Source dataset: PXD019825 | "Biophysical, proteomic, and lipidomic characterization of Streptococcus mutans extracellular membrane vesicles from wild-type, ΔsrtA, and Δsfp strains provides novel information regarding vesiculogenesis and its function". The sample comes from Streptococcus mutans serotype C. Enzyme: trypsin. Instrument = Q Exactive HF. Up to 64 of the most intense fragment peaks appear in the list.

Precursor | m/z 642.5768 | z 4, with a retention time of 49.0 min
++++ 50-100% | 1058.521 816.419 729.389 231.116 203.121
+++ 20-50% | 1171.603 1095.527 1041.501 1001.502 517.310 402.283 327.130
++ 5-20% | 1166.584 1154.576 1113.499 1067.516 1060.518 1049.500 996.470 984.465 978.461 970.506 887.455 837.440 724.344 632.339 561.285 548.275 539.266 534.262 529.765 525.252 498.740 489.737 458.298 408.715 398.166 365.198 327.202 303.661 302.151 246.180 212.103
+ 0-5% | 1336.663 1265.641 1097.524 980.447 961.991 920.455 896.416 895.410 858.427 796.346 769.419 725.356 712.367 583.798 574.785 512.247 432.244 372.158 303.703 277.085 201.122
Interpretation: VMAPNDPDRTVTVIGNASPDDKVR 0.99
Modified residues: none
Elemental formula: C107H179N33O38S
Species: Streptococcus mutans
Order not fixed by the main ion series: V1-M2, P4-D6, P7-R9, T10-V13, K22-R24
Peak identities: a2 at 203.121 | y6 at 729.389 | y10 at 1058.521 | b2 at 231.116 | y7 at 816.419 | internal PND at 327.130 | y3 at 402.283 | y4 at 517.310 | y10-17 at 1041.501 | y9 at 1001.502 | y11 at 1171.603 | y8 at 887.455 | y6^2 at 365.198 | b9^2 at 498.740 | y5 at 632.339 | b9 at 996.470 | y18^2 at 970.506 | b9-18 at 978.461 | y9-17 at 984.465 | b3 at 302.151 | y10^2 at 529.765 | y7^2 at 408.715 | internal PN at 212.103 | y11-17 at 1154.576 | internal APND at 398.166 | y18-17^2 at 961.991 | internal TV at 201.122 | y6-17 at 712.367